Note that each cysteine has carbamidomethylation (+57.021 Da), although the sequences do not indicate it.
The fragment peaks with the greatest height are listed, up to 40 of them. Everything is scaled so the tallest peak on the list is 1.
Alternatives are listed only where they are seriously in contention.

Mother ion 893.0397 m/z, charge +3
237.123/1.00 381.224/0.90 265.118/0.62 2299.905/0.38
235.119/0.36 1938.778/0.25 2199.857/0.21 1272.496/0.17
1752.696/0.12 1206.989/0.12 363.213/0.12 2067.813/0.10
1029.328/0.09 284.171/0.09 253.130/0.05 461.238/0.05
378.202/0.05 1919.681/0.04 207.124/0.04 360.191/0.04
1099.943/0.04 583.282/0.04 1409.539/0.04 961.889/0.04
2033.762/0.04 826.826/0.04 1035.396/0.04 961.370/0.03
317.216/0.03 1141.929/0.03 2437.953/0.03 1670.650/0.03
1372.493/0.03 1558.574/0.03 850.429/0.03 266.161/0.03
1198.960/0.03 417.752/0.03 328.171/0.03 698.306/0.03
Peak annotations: 284.171 = y2 | 381.224 = y3 | 583.282 = y5 | 698.306 = y6 | 1272.496 = y12 | 1409.539 = y13 | 1752.696 = y16 | 1938.778 = y17 | 2067.813 = y18 | 1099.943 = y19^2 | 2299.905 = y20 | 1206.989 = y21^2 | 265.118 = b2 | 378.202 = b3 | 266.161 = y2-H2O | 363.213 = y3-H2O | 961.370 = y17-NH3^2 | 360.191 = b3-H2O | 461.238 = b4-H2O | 237.123 = a2 | 207.124 = int PH-CO | 235.119 = int PH
Top candidate: TYLTMEWTNQHGCGGNEDSDPHK
Confidence: 0.99
Mods: only the fixed ones
Intensity explained: 84%
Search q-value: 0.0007
Neutral mass: 2676.097 Da

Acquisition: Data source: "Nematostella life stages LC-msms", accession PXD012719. Organism(s): Nematostella vectensis. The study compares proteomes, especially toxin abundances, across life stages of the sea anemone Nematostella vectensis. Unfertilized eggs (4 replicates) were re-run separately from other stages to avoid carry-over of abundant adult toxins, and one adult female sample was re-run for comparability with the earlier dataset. Protein digestion was performed with trypsin. Instrument of acquisition: Q Exactive. Note that fragments of known charge are reported as if singly charged.